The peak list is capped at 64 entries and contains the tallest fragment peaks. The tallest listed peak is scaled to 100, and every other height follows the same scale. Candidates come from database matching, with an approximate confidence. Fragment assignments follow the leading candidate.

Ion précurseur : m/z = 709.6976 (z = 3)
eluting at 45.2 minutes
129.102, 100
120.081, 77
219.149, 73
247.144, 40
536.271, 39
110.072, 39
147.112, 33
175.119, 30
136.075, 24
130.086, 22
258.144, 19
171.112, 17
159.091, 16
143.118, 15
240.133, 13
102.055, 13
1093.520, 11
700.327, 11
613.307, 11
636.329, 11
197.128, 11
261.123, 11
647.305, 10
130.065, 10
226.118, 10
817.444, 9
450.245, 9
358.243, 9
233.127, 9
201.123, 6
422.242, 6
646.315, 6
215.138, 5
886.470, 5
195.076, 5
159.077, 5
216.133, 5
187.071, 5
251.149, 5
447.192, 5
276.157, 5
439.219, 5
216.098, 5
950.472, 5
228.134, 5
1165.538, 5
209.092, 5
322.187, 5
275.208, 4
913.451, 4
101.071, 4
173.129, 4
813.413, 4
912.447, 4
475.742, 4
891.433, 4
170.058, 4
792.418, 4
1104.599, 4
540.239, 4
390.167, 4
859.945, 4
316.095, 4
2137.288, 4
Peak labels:
147.112  y1 +K
275.208  y2 +K
422.242  y3 +M[+15.9949]
700.327  y5 +YD
813.413  y6 +I
950.472  y7 +H
475.742  y7^2
891.433  y15^2
247.144  b2 +FV
129.102  y1-18
130.086  y1-17
358.243  y3-64
636.329  y5-64
886.470  y7-64
219.149  a2
159.077  internal TG
173.129  internal VT-28
197.128  internal TI-18
201.123  internal VT
215.138  internal TI
216.133  internal SK
240.133  internal VTG-18
251.149  internal IH
258.144  internal VTG
102.055  immonium E
110.072  immonium H
120.081  immonium F
136.075  immonium Y
Match: FVVTGSKDETIHIYDM[+15.9949]KK (90%)
Calculated monoisotopic mass: 2126.0718 Da; Mass error: -0.4 ppm; Share of listed intensity explained: 65%; Bond coverage: 8 of 17; From protein: p21-activated protein kinase-interacting protein 1 (PAK1IP1, Q9NWT1); Position in protein: 54-71; Organism: Homo sapiens; Stretches of unproven order: F1-V2, T4-I11, Y14-D15

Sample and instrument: The sample was obtained from Homo sapiens. Sample details: material: fibroblast cells; treatment: interleukin 1-beta; extract: nuclear protein fraction; method: data-dependent LC-MS/MS, Q Exactive, label-free. The digestion used trypsin. Ions fragmented via HCD.